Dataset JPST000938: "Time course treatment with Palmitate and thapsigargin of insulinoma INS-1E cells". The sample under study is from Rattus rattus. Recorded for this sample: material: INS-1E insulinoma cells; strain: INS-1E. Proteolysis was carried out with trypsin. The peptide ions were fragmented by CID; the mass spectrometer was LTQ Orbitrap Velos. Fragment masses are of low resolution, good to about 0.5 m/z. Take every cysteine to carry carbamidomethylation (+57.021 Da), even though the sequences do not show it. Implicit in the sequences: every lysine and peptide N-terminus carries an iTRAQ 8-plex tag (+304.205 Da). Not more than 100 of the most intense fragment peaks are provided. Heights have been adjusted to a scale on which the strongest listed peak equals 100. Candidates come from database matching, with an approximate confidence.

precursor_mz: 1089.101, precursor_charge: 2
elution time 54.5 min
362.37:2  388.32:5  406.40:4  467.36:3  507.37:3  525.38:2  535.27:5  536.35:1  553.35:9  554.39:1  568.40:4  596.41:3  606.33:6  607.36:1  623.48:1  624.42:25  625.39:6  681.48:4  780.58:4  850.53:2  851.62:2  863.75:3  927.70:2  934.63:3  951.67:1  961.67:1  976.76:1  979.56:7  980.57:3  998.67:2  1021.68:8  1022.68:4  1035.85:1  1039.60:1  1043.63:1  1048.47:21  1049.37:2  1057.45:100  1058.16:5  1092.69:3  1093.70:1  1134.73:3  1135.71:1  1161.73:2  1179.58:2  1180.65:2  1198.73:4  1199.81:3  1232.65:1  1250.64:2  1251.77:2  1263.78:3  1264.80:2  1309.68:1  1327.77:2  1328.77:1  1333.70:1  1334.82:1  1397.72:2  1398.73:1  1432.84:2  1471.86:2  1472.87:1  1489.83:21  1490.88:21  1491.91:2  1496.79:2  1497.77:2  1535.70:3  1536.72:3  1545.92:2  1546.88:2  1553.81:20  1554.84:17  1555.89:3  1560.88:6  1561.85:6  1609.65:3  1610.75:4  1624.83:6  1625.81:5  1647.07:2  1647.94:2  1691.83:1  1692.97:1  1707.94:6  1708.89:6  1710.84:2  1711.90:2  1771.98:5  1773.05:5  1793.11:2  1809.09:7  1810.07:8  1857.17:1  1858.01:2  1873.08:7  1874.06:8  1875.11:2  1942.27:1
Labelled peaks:
406.40	b1
553.35	b2
554.39	b2 isotope
596.41	a3
606.33	b3-H2O
607.36	b3-H2O isotope
624.42	b3
625.39	b3 isotope
979.56	b6
1092.69	b7
1093.70	b7 isotope
1179.58	b8
1198.73	y8
1199.81	y8 isotope
1250.64	b9
1327.77	y9
1328.77	y9 isotope
1553.81	y11
1554.84	y11 isotope
1624.83	y12
1625.81	b12
1771.98	y13
1773.05	y13 isotope
What it could be:
  TFAPEEISAM[Dioxidation]VLTK, fairly confident, 90%
Modifications: dioxidation on M10
Monoisotopic mass: 2176.1911 Da
Bond coverage: 9 of 13